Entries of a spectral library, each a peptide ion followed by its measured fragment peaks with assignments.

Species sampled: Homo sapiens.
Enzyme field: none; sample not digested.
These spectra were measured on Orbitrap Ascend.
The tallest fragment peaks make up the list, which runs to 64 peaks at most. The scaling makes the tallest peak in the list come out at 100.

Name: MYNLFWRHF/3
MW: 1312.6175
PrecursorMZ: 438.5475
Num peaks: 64
110.07 15 immonium H
120.08 98 immonium F
121.06 11
123.08 17
129.10 34
133.09 8
135.08 18
159.09 24 immonium W
163.11 38
175.09 11
177.09 10
183.11 7
184.07 7
187.11 10
188.07 20
200.14 26
211.10 8
215.11 8
221.09 9
233.09 7
253.23 10
259.12 19
261.09 7
267.12 35 a2
268.20 19
271.14 100
278.11 21
281.26 52
297.17 18
303.15 19 y2
331.17 19
359.23 8
365.29 8
385.20 11
391.20 10 int. YNL
403.18 9
403.21 9
409.15 8 b3
421.09 12
421.19 17
421.22 8
424.22 13
443.18 19
453.24 10 y6(2+)
459.25 12 y3
495.26 9
501.18 9
515.25 8
526.78 14
527.68 14
548.30 20
552.85 9
595.34 57
609.21 14
645.33 70 y4
744.43 27
746.30 9
764.31 10
778.48 19
792.39 98 y5
905.48 25 y6
1019.52 31 y7
1182.58 44 y8
1315.05 10
Estimated probability: 0.99

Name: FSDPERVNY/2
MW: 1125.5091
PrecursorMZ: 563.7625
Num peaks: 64
120.08 32 immonium F
129.10 4
130.07 1
135.03 3
136.08 9 immonium Y
147.04 1
147.08 1
159.09 2
162.09 3
165.05 3
175.07 1
182.08 9 y1
188.07 2
196.47 1
205.10 1
205.12 1
207.11 12 a2
217.10 3 b2-H2O
223.11 3
226.30 1
235.11 3 b2
235.15 1
240.13 2
251.10 2
257.12 2
279.10 1 y2-NH3
296.12 1 y2
297.11 1
332.12 6 b3-H2O
350.14 4 b3
381.21 1
383.20 1 int. PER
402.23 2
446.71 2 y7(2+)
472.79 1
474.24 1
503.30 1
513.21 2
541.79 2
551.29 2 y4
555.25 1 parent-NH3(2+)
596.32 3 int. PERVN
597.30 2
604.76 1
614.33 2
680.34 2 y5
711.34 2
732.33 2 b6
760.37 3 y6-NH3
777.39 77 y6
798.38 2
799.36 3
803.41 2 a7
827.13 1
831.40 3 b7
877.43 2
892.42 21 y7
944.40 3
945.44 5 b8
946.43 4
979.45 17 y8
989.44 3
1013.52 9
1126.60 100
Estimated probability: 0.99

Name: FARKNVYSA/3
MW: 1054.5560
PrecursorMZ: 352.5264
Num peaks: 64
110.07 15
119.05 9
120.08 81 immonium F
129.10 20
136.08 100 immonium Y
159.08 7 y2-H2O
159.09 12
173.09 17
177.09 24 y2
186.12 6
188.07 5
191.12 6 a2
208.06 16
223.11 6
227.11 7
252.67 9
298.51 6
309.18 7 b5(2+)
321.18 5
336.20 6
356.72 8
365.72 9
375.22 9 b3
379.23 21
379.72 14
408.24 5
419.25 9
419.76 12
433.76 5
438.74 5
461.25 5
461.75 7
471.27 6
504.34 11
532.33 20
541.36 5
569.35 7
590.35 9
617.35 16 b5
634.38 11
686.37 11
688.43 66
704.38 16
704.42 41
707.40 8
716.42 26 b6
732.41 5
735.39 25
748.41 5
757.45 13
775.46 61
780.42 8
785.45 13
803.45 24
806.47 38
822.43 16
834.46 34
837.51 7
851.49 96 a7
879.49 8 b7
890.48 8 y8-H2O
893.50 13
923.50 23
938.52 12
Estimated probability: 0.95